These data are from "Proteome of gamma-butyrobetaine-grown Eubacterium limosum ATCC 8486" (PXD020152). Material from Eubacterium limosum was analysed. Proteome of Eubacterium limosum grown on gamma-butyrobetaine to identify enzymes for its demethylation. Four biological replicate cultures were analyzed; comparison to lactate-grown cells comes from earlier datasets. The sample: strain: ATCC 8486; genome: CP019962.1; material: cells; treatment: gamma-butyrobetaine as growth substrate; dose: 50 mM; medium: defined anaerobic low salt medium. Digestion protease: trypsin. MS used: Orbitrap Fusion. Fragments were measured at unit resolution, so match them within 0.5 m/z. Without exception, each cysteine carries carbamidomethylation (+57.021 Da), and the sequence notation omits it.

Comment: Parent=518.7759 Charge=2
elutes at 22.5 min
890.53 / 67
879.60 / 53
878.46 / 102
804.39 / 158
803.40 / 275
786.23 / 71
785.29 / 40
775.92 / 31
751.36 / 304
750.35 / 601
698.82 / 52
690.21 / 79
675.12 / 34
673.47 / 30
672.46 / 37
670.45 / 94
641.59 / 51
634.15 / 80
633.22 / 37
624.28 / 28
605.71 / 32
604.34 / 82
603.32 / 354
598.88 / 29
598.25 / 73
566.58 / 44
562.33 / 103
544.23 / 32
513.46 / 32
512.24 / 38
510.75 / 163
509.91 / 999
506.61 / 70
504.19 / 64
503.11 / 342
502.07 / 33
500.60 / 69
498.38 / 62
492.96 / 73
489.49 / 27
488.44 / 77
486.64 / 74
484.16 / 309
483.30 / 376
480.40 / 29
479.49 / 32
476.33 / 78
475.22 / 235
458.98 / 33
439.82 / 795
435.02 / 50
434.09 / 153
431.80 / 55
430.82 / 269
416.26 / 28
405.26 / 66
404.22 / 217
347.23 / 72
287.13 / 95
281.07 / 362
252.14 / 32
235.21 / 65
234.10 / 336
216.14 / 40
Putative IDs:
  ASQFQAGISK (prob. 99%)
Calculated mass: 1035.5349 Da; Precursor mass error: +2.3 ppm; Share of listed intensity explained: 69%; Backbone bonds with an ion: 9 of 9; From protein: Small ribosomal subunit protein uS3 (rpsC, A0A0U3E0D1); Precursor neutral mass: 1035.537 Da; Stretches of unproven order: none
Peak labels: 216.14 (y2-H2O) | 234.10 (y2) | 287.13 (b3) | 347.23 (y3) | 404.22 (y4) | 405.26 (y4 iso1) | 416.26 (b4-H2O) | 430.82 (y8-H2O²⁺) | 434.09 (b4) | 435.02 (b4 iso1) | 439.82 (y8²⁺) | 475.22 (y5) | 476.33 (y5 iso1) | 483.30 (y9²⁺) | 509.91 (precursor-H2O²⁺) | 544.23 (b5-H2O) | 562.33 (b5) | 603.32 (y6) | 604.34 (y6 iso1) | 633.22 (b6) | 690.21 (b7) | 750.35 (y7) | 751.36 (y7 iso1) | 785.29 (b8-H2O) | 803.40 (b8) | 804.39 (b8 iso1) | 878.46 (y8) | 879.60 (y8 iso1) | 890.53 (b9)